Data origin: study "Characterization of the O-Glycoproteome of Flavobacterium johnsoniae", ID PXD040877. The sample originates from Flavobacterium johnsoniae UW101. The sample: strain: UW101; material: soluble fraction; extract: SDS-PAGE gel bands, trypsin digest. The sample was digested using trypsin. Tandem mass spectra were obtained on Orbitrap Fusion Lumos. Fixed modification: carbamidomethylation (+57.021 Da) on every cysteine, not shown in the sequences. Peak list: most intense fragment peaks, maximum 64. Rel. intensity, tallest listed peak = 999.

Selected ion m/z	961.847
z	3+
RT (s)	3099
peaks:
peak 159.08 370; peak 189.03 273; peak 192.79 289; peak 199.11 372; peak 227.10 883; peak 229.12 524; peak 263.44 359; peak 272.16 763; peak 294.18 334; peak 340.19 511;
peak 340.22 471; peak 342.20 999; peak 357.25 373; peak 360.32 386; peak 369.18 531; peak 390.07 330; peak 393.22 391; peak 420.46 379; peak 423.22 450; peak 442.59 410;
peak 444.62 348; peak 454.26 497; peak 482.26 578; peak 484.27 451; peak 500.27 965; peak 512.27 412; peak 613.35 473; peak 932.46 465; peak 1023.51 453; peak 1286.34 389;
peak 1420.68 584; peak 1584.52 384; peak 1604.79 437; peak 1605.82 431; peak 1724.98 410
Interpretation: TGLLDLILPELTALNQVEEIEGHTHK, 0.60
Measured neutral mass: 2882.519 Da
Peak annotations:
159.08	b2
272.16	b3
340.19	LPE internal
342.20	LLD internal
482.26	b5-H2O
500.27	b5
512.27	PELTA internal
613.35	b6
932.46	y8-H2O
1420.68	y12
1604.79	y14